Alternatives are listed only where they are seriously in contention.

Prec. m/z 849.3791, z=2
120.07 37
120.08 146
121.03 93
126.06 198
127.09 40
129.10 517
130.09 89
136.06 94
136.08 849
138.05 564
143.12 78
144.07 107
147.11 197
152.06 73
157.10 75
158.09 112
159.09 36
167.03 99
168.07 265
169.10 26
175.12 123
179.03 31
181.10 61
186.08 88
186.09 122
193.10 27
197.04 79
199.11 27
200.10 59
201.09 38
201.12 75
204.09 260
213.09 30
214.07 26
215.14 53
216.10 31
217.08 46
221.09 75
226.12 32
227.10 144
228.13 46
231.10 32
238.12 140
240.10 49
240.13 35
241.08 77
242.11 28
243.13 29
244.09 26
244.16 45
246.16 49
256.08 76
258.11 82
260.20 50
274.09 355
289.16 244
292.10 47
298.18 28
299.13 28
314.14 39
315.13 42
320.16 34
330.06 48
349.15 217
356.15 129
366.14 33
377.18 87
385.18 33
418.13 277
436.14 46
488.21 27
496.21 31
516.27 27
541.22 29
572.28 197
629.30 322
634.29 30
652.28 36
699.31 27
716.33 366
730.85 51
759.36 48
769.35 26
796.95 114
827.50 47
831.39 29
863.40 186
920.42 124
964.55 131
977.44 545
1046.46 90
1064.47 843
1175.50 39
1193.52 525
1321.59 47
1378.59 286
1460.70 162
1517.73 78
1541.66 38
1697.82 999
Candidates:
1. GVYGQESGGFSGPGENR, 99%
PTMs: none
Precursor error: -0.3 ppm
Share of listed intensity explained: 50%
Backbone bonds with an ion: 13 of 16
Protein: RNA-binding protein EWS (Ewsr1, Q61545)
Precursor neutral mass: 1696.744 Da
Termini: one end was not made by the enzyme
Order not shown by the fragments: G1-V2, P13-E15
Assignments: 136.08 immonium Y, 1064.47 y(11), 977.44 y(10), 1193.52 y(12), 129.10 a(2), 716.33 y(7), 629.30 y(6), 1378.59 y(14), 289.16 y(2), 349.15 int(YGQ), 572.28 y(5), 863.40 y(8), 120.08 immonium F, 920.42 y(9), 175.12 y(1), 158.09 y(1)-NH3, 1046.46 y(11)-H2O, 377.18 b(4), 258.11 int(QE), 157.10 b(2), 221.09 int(YG), 240.10 int(QE-H2O), 1321.59 y(13), 217.08 int(ES), 315.13 int(GQE), 1175.50 y(12)-H2O, 1541.66 y(15), 652.28 y(13)-H2O^2+, 320.16 b(3), 216.10 int(EN-CO), 634.29 b(6), 299.13 int(SGPG), 242.11 int(SGP), 193.10 int(YG-CO), 488.21 b(5)-NH3, 699.31 y(7)-NH3, 244.09 int(EN)

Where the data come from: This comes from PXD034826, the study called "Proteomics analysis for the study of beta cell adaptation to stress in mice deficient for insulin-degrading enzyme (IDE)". In terms of species, the sample is from Mus musculus. The sample: strain: NOD; material: pancreatic islets. Protease: trypsin. Spectrometer: timsTOF. Where isotope peaks gave a fragment's charge, it was converted to its singly charged m/z.